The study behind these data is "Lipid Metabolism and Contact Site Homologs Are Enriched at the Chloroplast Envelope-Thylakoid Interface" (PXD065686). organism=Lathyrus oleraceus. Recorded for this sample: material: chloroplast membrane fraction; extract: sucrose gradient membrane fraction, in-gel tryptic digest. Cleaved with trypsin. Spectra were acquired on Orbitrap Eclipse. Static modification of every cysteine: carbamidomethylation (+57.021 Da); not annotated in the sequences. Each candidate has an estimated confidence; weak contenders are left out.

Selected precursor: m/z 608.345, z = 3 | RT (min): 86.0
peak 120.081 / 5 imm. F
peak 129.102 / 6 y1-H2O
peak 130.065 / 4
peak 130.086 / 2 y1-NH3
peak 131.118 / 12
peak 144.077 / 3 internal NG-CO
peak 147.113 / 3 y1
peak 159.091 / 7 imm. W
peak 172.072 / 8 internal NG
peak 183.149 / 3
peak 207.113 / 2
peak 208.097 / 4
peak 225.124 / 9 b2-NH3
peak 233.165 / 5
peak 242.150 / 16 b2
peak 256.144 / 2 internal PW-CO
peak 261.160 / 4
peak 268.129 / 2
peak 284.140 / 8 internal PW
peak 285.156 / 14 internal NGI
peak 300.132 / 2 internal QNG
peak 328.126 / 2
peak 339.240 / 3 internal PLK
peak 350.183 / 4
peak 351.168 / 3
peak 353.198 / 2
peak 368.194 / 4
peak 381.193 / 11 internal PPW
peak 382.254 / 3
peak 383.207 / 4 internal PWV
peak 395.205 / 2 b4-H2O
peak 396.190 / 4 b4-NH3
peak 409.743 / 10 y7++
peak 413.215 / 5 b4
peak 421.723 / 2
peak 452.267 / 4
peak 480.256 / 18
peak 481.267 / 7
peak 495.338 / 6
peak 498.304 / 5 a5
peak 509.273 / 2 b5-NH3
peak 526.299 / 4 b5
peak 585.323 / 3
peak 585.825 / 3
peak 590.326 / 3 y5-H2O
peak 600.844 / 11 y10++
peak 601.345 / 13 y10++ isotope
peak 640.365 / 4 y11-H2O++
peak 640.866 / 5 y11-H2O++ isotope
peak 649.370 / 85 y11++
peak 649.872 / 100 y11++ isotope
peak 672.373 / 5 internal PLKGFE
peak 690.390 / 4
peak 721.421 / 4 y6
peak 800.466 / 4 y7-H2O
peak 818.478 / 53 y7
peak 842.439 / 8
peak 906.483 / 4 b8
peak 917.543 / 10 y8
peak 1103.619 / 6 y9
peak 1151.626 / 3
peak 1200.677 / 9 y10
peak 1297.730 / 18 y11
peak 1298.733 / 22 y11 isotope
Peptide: LQNGIPPWVPLKGFEK (99%)
PTMs: none
Monoisotopic mass: 1822.0141 Da
Share of listed intensity explained: 81%
Taxon: Pisum sativum
Observed mass: 1822.013 Da
Order not fixed by the main ion series: L1-Q2, N3-G4, L11-E15